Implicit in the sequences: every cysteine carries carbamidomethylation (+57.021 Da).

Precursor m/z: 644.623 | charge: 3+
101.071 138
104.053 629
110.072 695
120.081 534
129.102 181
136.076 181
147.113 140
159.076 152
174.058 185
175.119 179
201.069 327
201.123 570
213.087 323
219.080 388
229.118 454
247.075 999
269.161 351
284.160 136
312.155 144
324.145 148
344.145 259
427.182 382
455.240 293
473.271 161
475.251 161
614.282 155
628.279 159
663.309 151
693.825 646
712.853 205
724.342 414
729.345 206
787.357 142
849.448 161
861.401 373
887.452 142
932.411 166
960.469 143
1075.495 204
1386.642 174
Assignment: MDIDAPDVDVHGPDWHL, confident, 99%
Mods: none
Molecular formula: C85H122N22O28S
Share of listed intensity explained: 69%
Bond coverage: 9 of 16
Organism: Homo sapiens
Order not fixed by the main ion series: M1-D2, I3-D4, P6-V8, G12-D14, H16-L17
Ions assigned: 104.05 = Imm-M | 110.07 = Imm-H | 201.12 = int. DI-28 | 213.09 = int. PD | 219.08 = a2 | 229.12 = int. DI | 247.08 = b2 | 269.16 = y2 | 312.16 = int. PDV | 324.15 = int. WH | 344.15 = int. DID | 427.18 = int. PDVD | 455.24 = y3 | 663.31 = int. PDVDVH | 693.83 = y12(2+) | 724.34 = y6 | 729.35 = y13(2+) | 861.40 = y7 | 960.47 = y8 | 1075.50 = y9 | 1386.64 = y12

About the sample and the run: The sample is from Homo sapiens. Recorded for this sample: material: saliva; clinical group: healthy; fraction: 7. Ions fragmented via HCD.